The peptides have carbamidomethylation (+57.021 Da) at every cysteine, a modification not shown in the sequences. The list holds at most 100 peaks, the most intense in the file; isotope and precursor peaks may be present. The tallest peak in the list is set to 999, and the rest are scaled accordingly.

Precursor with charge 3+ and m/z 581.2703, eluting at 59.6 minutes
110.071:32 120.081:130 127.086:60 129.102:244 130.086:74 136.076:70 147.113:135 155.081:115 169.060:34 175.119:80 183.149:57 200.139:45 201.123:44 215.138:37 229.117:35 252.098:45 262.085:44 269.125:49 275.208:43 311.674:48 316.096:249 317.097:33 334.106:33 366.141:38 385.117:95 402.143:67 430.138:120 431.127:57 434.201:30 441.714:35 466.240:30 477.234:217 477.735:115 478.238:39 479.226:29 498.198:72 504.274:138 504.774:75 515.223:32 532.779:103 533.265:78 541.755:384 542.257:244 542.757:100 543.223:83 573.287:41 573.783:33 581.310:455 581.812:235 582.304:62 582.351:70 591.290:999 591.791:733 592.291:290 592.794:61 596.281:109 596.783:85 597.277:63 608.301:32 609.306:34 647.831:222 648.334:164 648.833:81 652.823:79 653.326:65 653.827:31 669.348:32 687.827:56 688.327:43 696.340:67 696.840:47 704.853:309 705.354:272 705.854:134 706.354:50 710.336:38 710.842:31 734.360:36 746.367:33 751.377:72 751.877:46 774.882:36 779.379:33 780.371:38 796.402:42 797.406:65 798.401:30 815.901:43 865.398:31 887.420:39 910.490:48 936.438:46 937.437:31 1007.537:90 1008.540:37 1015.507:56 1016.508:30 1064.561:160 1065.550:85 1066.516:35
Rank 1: EGM[Oxidation]NIVEAMERFGSR
How sure: 99%
Molecular formula: C71H116N22O25S2
Monoisotopic mass: 1740.7923 Da
Explained intensity: 57%
Bond coverage: 10 of 14
Residues the ladder does not order: E1-M3, F12-S14
Peak labels: 120.081 immonium F, 169.060 b2-H2O, 175.119 y1, 201.123 int(VE-CO), 229.117 int(VE), 262.085 int(M[Oxidation]N), 311.674 y5 2+, 316.096 b3-H2O, 317.097 b3-H2O 13C, 334.106 b3, 430.138 b4-H2O, 431.127 b4-NH3, 441.714 y7 2+, 466.240 y4, 477.234 y8 2+, 477.735 y8 2+ 13C, 478.238 y8 2+ 13C2, 541.755 y9 2+, 542.257 y9 2+ 13C, 542.757 y9 2+ 13C2, 543.223 b5-H2O, 591.290 y10 2+, 591.791 y10 2+ 13C, 592.291 y10 2+ 13C2, 592.794 y10 2+ 13C3, 647.831 y11 2+, 648.334 y11 2+ 13C, 648.833 y11 2+ 13C2, 696.340 y12-NH3 2+, 696.840 y12-NH3 2+ 13C, 704.853 y12 2+, 705.354 y12 2+ 13C, 705.854 y12 2+ 13C2, 706.354 y12 2+ 13C3, 734.360 y6-NH3, 751.377 y6, 865.398 y7-NH3, 936.438 y8-NH3, 937.437 y8-NH3 13C

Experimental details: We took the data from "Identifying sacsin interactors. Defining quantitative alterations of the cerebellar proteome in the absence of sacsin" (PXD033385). Species in the dataset: Homo sapiens and Mus musculus. Sample details: strain: C57BL/6; material: cerebellum; genotype: Sacs knockout; extract: whole tissue lysate (8 M urea); method: Orbitrap Exploris 480. The proteins underwent trypsin digestion. Fragmentation = HCD.